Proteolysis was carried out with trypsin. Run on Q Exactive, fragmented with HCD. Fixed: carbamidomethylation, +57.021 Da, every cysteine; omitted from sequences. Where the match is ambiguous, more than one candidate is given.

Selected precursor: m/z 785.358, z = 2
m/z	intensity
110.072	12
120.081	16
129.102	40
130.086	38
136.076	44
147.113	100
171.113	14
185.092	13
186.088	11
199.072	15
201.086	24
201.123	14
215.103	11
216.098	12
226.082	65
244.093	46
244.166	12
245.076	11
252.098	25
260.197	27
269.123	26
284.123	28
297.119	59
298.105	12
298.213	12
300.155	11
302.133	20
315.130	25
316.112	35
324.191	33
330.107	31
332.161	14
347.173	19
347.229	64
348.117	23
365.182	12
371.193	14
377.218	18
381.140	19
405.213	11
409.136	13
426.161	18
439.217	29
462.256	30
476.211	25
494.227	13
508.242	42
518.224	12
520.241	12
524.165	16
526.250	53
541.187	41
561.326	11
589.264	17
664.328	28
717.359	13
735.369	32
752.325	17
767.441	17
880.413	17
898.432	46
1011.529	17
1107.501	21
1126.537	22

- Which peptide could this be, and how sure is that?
  ENAEDIYAGIEW(diox)K
Certainty: probable

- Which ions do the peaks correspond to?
  147.113 y1, 226.082 b2-18, 297.119 b3-18, 898.432 y7, 244.093 b2, 136.076 imm Y, 541.187 b5-18, 129.102 y1-18, 130.086 y1-17, 316.112 int AED, 735.369 y6, 330.107 int EW(diox)-18, 664.328 y5, 476.211 y3-18, 315.130 b3, 201.086 int AE, 348.117 int EW(diox), 1126.537 y9, 347.173 y2-18, 426.161 b4-18, 880.413 y7-18, 371.193 int AGIE, 171.113 int GI, 717.359 y6-18, 494.227 y3, 216.098 a2, 365.182 y2, 298.105 b3-17, 518.224 int GIEW(diox), 245.076 int ED, 300.155 int GIE, 186.088 int NA, 405.213 int IYAG

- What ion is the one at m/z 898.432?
  You are looking at y7 at m/z 898.432, which corresponds to the last 7 residues (YAGIEWK), charge 1+.

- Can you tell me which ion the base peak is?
  m/z: 147.113 | Ion: y1 | Description: the last residue (K), charge 1+

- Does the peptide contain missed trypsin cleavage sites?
  None were missed.